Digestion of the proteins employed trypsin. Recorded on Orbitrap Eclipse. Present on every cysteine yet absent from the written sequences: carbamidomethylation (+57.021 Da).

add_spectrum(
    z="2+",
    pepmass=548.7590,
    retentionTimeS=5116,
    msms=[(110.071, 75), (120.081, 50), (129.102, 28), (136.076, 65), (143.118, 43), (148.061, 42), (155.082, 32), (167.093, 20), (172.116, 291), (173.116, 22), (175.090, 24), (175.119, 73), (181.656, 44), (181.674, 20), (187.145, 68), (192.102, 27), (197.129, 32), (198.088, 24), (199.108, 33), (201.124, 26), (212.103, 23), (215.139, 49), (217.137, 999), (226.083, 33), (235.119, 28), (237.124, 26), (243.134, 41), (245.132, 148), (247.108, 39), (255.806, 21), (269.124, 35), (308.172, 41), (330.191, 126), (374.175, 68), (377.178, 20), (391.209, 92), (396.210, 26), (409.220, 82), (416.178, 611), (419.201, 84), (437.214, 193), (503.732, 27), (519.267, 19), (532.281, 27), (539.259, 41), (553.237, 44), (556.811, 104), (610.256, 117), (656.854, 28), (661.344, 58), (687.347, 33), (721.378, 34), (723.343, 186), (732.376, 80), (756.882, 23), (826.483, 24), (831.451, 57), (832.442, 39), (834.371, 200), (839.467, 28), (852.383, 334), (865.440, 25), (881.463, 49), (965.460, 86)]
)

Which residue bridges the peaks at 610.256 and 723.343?
With a residue mass of 113.084, leucine or isoleucine (L/I) matches the gap of 113.087.

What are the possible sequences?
{"MIEIGHPGGGE": "99%"}

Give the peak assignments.
217.14 -> a2+ | 416.18 -> y5+ | 852.38 -> y9+ | 834.37 -> y9-H2O+ | 437.21 -> int(EIGH) | 723.34 -> y8+ | 245.13 -> b2+ | 610.26 -> y7+ | 110.07 -> Imm-H | 374.18 -> b3+ | 215.14 -> int(IE-CO) | 553.24 -> y6+ | 148.06 -> y1+ | 308.17 -> int(IGH) | 243.13 -> int(IE) | 269.12 -> int(PGGG) | 155.08 -> int(PG) | 235.12 -> int(HP) | 212.10 -> int(PGG)

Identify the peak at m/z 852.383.
mz=852.383; ion=y9+; description=the last 9 residues (EIGHPGGGE), charge 1+

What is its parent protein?
Quinolinate synthase (nadA, P9WJK1), residues 339 to 349.

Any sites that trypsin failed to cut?
None present.